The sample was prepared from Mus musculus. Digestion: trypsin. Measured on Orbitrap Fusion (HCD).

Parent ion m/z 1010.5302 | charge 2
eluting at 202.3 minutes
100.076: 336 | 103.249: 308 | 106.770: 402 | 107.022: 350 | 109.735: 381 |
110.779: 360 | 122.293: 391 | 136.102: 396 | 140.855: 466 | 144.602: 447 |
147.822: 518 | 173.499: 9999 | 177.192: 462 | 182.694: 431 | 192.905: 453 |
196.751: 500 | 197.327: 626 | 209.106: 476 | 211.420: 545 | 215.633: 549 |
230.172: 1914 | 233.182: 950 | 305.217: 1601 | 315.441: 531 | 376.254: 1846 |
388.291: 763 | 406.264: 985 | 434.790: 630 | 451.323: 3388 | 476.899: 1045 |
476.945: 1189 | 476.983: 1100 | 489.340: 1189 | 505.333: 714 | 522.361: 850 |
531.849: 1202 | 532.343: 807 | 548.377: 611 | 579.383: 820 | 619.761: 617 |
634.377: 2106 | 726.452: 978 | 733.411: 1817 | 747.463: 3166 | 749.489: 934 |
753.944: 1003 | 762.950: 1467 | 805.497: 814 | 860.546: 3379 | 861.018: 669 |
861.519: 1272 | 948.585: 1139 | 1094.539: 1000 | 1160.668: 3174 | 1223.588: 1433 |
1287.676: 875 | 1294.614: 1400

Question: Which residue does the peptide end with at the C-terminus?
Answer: It is lysine (K).

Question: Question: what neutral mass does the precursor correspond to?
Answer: Mass (neutral) 2019.046 Da, computed as (m/z − 1.00728) × 2.

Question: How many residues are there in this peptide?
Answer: 12 amino acid residues.

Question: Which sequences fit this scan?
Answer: [+304.2071]-AIEDMTEEAFQK[+304.2071]
Reliability: firm
Could also be: none found

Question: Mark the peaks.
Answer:
mz,ion
451.32,y1
579.38,y2
726.45,y3
1287.68,y8
376.25,b1
489.34,b2
733.41,b4
1094.54,b7
1223.59,b8
1294.61,b9
305.22,intact tag
Probably co-isolated: [+304.2071]-TVELLPDGAANLAK[+304.2071]/2 at m/z 1010.60, with b2 505.33, y2 522.36, b3 634.38, b4 747.46, y4 749.49, b5 860.55, y7 948.59, y9 1160.67